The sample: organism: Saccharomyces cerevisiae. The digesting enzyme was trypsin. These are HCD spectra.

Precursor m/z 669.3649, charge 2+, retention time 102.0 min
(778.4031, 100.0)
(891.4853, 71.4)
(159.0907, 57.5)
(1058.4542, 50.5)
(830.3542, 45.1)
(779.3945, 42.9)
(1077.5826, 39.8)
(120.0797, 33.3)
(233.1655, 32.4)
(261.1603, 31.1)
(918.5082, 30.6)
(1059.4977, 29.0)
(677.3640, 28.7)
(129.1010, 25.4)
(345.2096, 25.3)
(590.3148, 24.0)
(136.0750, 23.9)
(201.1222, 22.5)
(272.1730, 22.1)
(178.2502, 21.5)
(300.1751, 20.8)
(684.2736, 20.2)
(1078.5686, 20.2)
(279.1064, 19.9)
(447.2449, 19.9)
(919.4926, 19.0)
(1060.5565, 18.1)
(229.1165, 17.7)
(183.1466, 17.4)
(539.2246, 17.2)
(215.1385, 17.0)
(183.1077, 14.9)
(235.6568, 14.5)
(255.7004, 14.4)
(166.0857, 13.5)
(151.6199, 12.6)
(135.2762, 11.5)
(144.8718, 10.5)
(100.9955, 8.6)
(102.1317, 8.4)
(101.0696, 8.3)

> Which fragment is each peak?
Imm-F 120.0797, Imm-W 159.0907, int LT 215.1385, a2 233.1655, b2 261.1603, b3 447.2449, y5 590.3148, y6 677.3640, y7 778.4031, y8 891.4853, y9-NH3 1060.5565, y9 1077.5826

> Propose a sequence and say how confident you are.
FLWLTSTINSR
ID confidence: 0.99

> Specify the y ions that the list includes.
y5, y6, y7, y8 and y9.

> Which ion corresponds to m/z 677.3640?
m/z 677.3640 = y6; the last 6 residues (STINSR), charge 1+.

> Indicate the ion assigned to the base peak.
Ion y7 is the peak at m/z 778.4031: the last 7 residues (TSTINSR), charge 1+.

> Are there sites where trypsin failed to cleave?
None were missed.